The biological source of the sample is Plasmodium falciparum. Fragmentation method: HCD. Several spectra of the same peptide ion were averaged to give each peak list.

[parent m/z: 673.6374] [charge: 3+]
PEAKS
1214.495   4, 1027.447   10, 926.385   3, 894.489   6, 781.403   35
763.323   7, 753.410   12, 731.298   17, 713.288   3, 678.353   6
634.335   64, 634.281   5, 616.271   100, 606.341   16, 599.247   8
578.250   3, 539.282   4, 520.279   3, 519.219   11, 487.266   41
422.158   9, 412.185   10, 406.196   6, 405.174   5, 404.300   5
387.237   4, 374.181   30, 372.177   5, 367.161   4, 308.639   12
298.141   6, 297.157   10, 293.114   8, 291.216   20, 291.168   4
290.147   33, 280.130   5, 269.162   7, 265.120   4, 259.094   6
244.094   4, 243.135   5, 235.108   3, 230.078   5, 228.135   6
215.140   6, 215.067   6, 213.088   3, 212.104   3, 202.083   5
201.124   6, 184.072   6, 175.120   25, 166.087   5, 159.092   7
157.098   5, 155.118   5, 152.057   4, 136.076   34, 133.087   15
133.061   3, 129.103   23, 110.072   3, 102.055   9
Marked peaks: 175.12 is y1+, 202.08 is int. ND-CO, 212.10 is int. PN, 213.09 is int. DP, 228.14 is int. LN, 230.08 is int. ND, 290.15 is y2+, 308.64 is y5++, 374.18 is b2+, 405.17 is y3+, 487.27 is b3+, 519.22 is y4+, 599.25 is y5-NH3+, 606.34 is a4+, 616.27 is y5+, 634.34 is b4+, 713.29 is y6-H2O+, 731.30 is y6+, 753.41 is a5+, 781.40 is b5+, 894.49 is b6+, 1027.45 is y9-H3PO4+
Sequences that fit: {"[iTRAQ4plex]-NDLFFLNS[Phospho]LDPNDDR": "99%"}
Share of listed intensity explained: 60%
Source protein: Potassium channel K1 (K1, Q8I5E6)
Protein's organism: Plasmodium falciparum
Stretches of unproven order: N1-D2, N7-L9